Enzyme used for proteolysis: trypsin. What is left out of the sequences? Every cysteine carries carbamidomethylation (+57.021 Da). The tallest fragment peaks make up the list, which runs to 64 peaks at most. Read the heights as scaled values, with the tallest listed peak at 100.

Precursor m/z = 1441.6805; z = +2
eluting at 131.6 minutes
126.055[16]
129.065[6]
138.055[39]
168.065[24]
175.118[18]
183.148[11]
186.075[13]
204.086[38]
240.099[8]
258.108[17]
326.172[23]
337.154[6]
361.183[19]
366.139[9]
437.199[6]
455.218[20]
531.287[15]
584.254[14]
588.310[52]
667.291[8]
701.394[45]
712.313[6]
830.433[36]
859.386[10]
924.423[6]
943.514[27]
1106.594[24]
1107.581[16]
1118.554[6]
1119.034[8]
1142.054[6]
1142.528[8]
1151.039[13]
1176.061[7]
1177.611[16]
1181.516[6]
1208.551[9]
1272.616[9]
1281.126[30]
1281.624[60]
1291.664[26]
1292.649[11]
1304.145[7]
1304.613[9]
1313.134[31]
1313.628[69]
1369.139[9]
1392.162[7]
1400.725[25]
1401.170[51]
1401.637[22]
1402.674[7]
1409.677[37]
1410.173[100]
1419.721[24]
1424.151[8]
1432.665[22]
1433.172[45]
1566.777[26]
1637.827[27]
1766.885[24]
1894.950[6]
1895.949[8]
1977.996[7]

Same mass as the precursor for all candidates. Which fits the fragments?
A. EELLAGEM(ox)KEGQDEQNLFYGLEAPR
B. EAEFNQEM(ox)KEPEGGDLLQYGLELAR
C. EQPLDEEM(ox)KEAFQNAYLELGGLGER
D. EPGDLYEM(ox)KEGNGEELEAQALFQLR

Best fit: C
Looking at matched b and y ions, we get 1 for A, 1 for B, 18 for C and 1 for D.

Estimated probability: 0.99
Peak labels: 175.118: y1 +R, 361.183: y3 +GE, 531.287: y5 +GL, 588.310: y6 +G, 701.394: y7 +L, 830.433: y8 +E, 943.514: y9 +L, 1106.594: y10 +Y, 1177.611: y11 +A, 1291.664: y12 +N, 1419.721: y13 +Q, 1566.777: y14 +F, 1637.827: y15 +A, 1766.885: y16 +E, 1894.950: y17 +K, 1313.134: y23(2+), 258.108: b2 +EQ, 712.313: b6, 1402.674: y13-NH3, 1977.996: y18-CH4SO, 1281.126: y23-CH4SO(2+), 1304.613: y23-NH3(2+), 240.099: b2-H2O, 337.154: b3-H2O, 1409.677: precursor-CH4SO(2+), 1432.665: precursor-H2O(2+), 1433.172: precursor-NH3(2+), 326.172: int. PLD, 584.254: int. PLDEE, 1281.624: y23-CH4SO(2+) isotope, 1313.628: y23(2+) isotope, 1410.173: precursor-CH4SO(2+) isotope, 1895.949: y17 isotope